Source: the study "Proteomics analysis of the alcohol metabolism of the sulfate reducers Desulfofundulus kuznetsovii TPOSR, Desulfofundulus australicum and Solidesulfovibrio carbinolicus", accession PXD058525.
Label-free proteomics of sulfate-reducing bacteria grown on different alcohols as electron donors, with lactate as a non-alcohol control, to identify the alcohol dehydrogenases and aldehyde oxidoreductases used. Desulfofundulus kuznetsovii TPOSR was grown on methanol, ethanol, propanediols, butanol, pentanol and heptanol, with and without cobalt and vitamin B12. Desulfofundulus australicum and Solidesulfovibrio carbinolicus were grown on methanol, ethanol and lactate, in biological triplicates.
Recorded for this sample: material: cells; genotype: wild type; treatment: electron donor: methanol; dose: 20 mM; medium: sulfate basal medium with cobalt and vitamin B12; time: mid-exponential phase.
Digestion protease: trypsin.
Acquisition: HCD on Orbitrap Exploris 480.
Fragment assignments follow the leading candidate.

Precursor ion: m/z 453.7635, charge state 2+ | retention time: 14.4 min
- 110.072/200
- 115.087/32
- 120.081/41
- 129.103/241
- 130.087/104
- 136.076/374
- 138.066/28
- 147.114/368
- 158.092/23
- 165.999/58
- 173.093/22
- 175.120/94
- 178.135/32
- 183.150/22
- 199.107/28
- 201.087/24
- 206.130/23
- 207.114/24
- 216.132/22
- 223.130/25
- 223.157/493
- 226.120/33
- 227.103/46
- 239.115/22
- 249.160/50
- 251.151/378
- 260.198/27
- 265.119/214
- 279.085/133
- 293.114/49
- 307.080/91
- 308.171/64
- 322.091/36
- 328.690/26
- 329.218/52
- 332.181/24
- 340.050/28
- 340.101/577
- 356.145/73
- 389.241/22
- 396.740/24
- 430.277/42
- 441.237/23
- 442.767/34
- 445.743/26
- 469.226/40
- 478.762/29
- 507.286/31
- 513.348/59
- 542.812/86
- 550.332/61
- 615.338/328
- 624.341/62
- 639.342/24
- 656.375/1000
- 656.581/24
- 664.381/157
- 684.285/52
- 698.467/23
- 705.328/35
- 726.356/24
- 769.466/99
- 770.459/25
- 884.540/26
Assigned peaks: {"656.375": "y6", "223.157": "a2", "251.151": "b2", "110.072": "imm H", "769.466": "y7", "175.120": "y1", "430.277": "y4", "328.690": "y6(2+)", "639.342": "y6-NH3", "158.092": "y1-NH3"}
Possible identities:
* HLPEALAR (confidence 90%)
Mods: none
Monoisotopic mass: 905.5083 Da
Intensity explained: 36%
Source protein: Replication-associated recombination protein A (C3Y92_08330, A0A4P6HJG1)
Protein positions: 210-217
Measured neutral mass: 905.512 Da